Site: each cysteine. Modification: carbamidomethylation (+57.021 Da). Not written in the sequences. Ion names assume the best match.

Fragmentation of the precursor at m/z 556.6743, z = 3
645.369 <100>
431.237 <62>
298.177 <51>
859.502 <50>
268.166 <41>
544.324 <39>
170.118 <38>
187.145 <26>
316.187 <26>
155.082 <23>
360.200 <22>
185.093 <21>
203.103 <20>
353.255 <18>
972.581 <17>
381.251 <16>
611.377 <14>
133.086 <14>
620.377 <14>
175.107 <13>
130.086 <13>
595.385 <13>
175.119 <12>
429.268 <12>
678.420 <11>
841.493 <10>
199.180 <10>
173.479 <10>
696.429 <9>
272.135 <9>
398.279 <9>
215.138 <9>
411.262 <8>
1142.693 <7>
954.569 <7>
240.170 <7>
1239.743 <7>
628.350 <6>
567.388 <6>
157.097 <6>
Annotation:
y1 +R: 175.119
y3 +AN: 360.200
y4 +A: 431.237
y5 +I: 544.324
y6 +T: 645.369
y7 +K[hydroxyisobutyryl]: 859.502
y8 +L: 972.581
y10 +GL: 1142.693
y11 +P: 1239.743
y11^2: 620.377
b2 +TT: 203.103
b3 +L: 316.187
b4 +L: 429.268
b7 +PGL: 696.429
y2-NH3: 272.135
y7-H2O: 841.493
y8-H2O: 954.569
b2-H2O: 185.093
b3-H2O: 298.177
b4-H2O: 411.262
b7-H2O: 678.420
a2: 175.107
internal-PG: 155.082
internal-TL-CO: 187.145
internal-TL: 215.138
internal-LPG: 268.166
internal-LLPG: 381.251
internal-PGLLK[hydroxyisobutyryl]: 595.385
Peptide call: TTLLPGLLK[hydroxyisobutyryl]TIAANR - highly likely, 90%
Modifications: hydroxyisobutyrylation on K9 | Precursor mass error: +1.7 ppm | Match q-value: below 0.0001 | Source protein: Phenylalanine--tRNA ligase beta subunit (Farsb, Q9WUA2) | Position in protein: 452-466

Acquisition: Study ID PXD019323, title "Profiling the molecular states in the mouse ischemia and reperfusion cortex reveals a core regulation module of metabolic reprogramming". In terms of species, the sample is from Mus musculus. The peptides come from proteins digested with trypsin. Fragmentation by HCD; spectra measured on Q Exactive Plus.